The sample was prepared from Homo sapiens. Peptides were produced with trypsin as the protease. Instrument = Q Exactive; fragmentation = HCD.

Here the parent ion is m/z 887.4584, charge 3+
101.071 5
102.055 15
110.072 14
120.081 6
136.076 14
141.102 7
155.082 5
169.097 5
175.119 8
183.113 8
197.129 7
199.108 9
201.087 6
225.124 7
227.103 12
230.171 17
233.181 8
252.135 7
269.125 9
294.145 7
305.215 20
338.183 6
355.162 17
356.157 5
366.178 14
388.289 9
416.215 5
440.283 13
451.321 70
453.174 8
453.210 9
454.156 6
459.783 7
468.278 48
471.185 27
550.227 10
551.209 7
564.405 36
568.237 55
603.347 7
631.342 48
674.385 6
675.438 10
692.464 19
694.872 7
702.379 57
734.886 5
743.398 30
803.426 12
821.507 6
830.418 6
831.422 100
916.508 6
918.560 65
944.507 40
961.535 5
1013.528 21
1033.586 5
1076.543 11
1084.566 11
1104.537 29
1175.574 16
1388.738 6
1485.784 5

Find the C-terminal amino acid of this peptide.
Lysine (K)

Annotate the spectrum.
451.321  y1 +K[TMTpro]
564.405  y2 +L
692.464  y3 +Q
821.507  y4 +E
918.560  y5 +P
459.783  y5++
1033.586  y6 +D
1388.738  y10
694.872  y10++
1485.784  y11 +P
743.398  y11++
468.278  b1 +[TMTpro]-Y
631.342  b2 +Y
702.379  b3 +A
831.422  b4 +E
944.507  b5 +L
1104.537  b6 +C[Carbamidomethyl]
1175.574  b7 +A
675.438  y3-NH3
734.886  y11-NH3++
440.283  a1
603.347  a2
674.385  a3
803.426  a4
916.508  a5
1076.543  a6
141.102  internal-AP-CO
155.082  internal-PG
169.097  internal-AP
199.108  internal-PE-CO
201.087  internal-AE
227.103  internal-PE
252.135  internal-PPG
269.125  internal-PGN
355.162  internal-PEQ
356.157  internal-PGNS
366.178  internal-PPGN
453.210  internal-PPGNS
471.185  internal-PGNSD
568.237  internal-PPGNSD
101.071  imm(Q)
102.055  imm(E)
136.076  imm(Y)
305.215  whole tag

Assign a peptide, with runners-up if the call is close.
#1 [TMTpro]-YYAELC[Carbamidomethyl]APPGNSDPEQLK[TMTpro]: 99%

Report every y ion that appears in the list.
y1, y2, y3, y4, y5, y6, y10 and y11.

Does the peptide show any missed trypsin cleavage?
None.

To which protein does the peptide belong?
Phosphopentomutase (PGM2, Q96G03), residues 568 to 585.

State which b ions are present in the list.
b1, b2, b3, b4, b5, b6 and b7.